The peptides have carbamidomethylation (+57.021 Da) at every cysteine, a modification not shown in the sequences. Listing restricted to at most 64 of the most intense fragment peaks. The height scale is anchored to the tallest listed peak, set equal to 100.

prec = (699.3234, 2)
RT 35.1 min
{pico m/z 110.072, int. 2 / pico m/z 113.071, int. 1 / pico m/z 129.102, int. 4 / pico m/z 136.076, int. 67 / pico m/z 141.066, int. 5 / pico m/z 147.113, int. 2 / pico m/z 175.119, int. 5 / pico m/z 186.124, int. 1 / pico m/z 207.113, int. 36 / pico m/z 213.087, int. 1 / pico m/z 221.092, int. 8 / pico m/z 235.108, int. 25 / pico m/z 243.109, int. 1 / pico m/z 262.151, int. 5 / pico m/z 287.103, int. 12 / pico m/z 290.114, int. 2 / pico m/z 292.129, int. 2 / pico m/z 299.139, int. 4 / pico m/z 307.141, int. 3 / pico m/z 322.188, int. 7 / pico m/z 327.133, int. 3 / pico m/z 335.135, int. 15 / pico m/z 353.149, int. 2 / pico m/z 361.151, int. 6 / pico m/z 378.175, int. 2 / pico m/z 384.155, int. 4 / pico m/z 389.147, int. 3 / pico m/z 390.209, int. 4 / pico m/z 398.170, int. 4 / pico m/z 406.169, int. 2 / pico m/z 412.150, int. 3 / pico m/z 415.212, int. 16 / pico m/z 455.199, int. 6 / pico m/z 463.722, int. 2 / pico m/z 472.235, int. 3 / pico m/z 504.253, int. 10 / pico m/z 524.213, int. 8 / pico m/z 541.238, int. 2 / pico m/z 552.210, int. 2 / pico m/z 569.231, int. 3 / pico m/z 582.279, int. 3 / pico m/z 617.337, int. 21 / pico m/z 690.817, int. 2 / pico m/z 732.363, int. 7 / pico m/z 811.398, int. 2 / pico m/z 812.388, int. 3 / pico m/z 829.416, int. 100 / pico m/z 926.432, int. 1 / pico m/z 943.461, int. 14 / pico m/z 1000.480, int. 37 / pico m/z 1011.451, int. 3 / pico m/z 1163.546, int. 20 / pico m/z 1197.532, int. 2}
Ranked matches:
- AYYGNPDLNQSR - very high, 99%
Modified residues: none
Molecular formula: C60H88N18O21
Bond coverage: 10 of 11
Precursor neutral mass: 1396.632 Da
Assignments: [(175.119, "y(1)+ +R"), (262.151, "y(2)+ +S"), (390.209, "y(3)+ +Q"), (504.253, "y(4)+ +N"), (617.337, "y(5)+ +L"), (732.363, "y(6)+ +D"), (829.416, "y(7)+ +P"), (415.212, "y(7)++"), (943.461, "y(8)+ +N"), (472.235, "y(8)++"), (1000.480, "y(9)+ +G"), (1163.546, "y(10)+ +Y"), (582.279, "y(10)++"), (235.108, "b(2)+ +AY"), (398.170, "b(3)+ +Y"), (569.231, "b(5)+ +GN"), (812.388, "y(7)-NH3+"), (926.432, "y(8)-NH3+"), (463.722, "y(8)-NH3++"), (552.210, "b(5)-NH3+"), (207.113, "a(2)+"), (541.238, "a(5)+"), (690.817, "prec-NH3++"), (213.087, "internal PD"), (221.092, "internal YG"), (243.109, "internal NQ"), (299.139, "internal YY-CO"), (327.133, "internal YY"), (335.135, "internal YGN"), (384.155, "internal YYG"), (136.076, "immonium Y")]

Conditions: The sample originates from Methylocystis hydrogenophila. The sample: strain: SC2; material: cells. Digest: trypsin. Source instrument: Q Exactive.